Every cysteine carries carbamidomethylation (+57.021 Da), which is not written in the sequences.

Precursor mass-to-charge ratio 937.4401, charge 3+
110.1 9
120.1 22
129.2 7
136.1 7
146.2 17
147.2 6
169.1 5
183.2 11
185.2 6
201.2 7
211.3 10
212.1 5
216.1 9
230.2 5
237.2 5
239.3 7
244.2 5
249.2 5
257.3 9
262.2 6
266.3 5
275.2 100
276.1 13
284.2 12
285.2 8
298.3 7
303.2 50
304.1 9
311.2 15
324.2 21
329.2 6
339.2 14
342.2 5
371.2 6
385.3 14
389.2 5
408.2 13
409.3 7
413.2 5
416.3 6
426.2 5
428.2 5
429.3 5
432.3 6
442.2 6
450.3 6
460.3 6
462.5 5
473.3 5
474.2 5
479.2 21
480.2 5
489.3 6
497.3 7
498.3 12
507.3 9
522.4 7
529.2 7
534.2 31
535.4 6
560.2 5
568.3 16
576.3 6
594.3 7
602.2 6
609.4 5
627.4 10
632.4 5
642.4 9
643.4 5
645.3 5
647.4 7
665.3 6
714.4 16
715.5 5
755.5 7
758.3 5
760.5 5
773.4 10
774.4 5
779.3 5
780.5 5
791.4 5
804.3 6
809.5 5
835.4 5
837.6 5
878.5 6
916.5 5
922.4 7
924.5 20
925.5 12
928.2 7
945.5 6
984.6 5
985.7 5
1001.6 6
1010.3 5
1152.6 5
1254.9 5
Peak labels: {"284.2": "y2 +HK", "385.3": "y3 +T", "498.3": "y4 +I", "627.4": "y5 +E", "714.4": "y6 +S", "924.5": "y8 +PL", "837.6": "y14^2", "1001.6": "y17^2 +LSQ", "303.2": "b2 +[Delta:H(2)C(2)]-EF", "450.3": "b3 +F", "507.3": "b4 +G", "594.3": "b5 +S", "922.4": "b8 +SQL", "129.2": "y1-H2O", "609.4": "y5-H2O", "489.3": "b4-H2O", "791.4": "b7-H2O", "275.2": "a2", "479.2": "a4", "110.1": "H immonium", "120.1": "F immonium", "715.5": "y6 isotope", "925.5": "y8 isotope"}
Call: [Delta:H(2)C(2)]-EFFGSSQLSQFMDQNNPLSEITHK, 0.85
Matched intensity: 40%; Observed mass: 2809.298 Da; Order taken from the database: E1-F2, S6-Q7, S9-Q10, F11-N16, P17-L18, H23-K24

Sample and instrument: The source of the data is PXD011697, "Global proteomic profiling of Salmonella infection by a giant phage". The sample material stems from Salmonella phage SPN3US. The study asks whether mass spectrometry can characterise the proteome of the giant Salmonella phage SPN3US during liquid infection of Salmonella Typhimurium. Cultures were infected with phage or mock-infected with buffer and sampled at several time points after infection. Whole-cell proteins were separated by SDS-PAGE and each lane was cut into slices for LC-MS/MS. Cells pelleted, boiled in SDS buffer, separated on 12% SDS-PAGE, each lane cut into six slices, reduced (TCEP), alkylated (iodoacetamide), trypsin digested in gel; HPLC-ESI-MS/MS on Orbitrap Fusion Lumos. Experimental condition: material: cells; medium: M9CA medium with glucose. Proteins were digested with trypsin. Which instrument? Orbitrap Fusion Lumos. Expect fragment mass errors of up to 0.5 m/z.